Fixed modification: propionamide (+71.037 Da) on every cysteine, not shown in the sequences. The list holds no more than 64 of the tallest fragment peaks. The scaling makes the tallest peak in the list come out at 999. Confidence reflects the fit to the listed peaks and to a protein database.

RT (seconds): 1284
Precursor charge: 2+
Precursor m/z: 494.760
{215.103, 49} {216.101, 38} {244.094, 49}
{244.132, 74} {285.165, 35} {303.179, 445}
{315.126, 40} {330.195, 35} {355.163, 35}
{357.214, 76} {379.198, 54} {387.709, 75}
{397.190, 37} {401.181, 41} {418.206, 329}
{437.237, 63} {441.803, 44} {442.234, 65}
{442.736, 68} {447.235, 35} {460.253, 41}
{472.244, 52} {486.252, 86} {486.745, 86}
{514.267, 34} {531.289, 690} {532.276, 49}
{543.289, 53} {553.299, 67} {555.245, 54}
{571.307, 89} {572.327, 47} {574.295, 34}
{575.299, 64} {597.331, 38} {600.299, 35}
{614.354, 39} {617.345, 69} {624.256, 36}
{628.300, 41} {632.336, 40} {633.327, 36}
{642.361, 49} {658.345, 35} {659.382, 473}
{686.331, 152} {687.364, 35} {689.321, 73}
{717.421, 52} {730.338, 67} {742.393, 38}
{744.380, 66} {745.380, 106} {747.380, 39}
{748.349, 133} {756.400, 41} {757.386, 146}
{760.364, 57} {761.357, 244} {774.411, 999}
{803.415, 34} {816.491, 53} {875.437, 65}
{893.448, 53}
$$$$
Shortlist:
* DVDKLDQR: almost certain, 99%
Theoretical neutral mass: 987.4985 Da
From protein: Glycogen phosphorylase, muscle form (PYGM, P11217)
Protein's organism: Homo sapiens
Residues whose order the peaks leave open: Q7-R8
Assigned peaks:
303.18: y_2
418.21: y_3
531.29: y_4
659.38: y_5
330.20: y_5 2+
774.41: y_6
387.71: y_6 2+
437.24: y_7 2+
215.10: b_2
571.31: b_5
686.33: b_6
285.17: y_2-H2O
401.18: y_3-NH3
514.27: y_4-NH3
642.36: y_5-NH3
756.40: y_6-H2O
757.39: y_6-NH3
379.20: y_6-NH3 2+
553.30: b_5-H2O
658.35: a_6
486.25: precursor-NH3 2+
244.09: internal DQ
244.13: internal DK
357.21: internal DKL
472.24: internal DKLD

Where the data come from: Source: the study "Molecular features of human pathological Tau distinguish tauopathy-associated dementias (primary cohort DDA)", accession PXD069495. Source organism: Homo sapiens. Recorded for this sample: material: cerebral cortex; clinical group: Alzheimer disease; extract: sarkosyl-insoluble fraction. Proteins were subjected to digestion with trypsin. Instrument of acquisition: timsTOF Pro.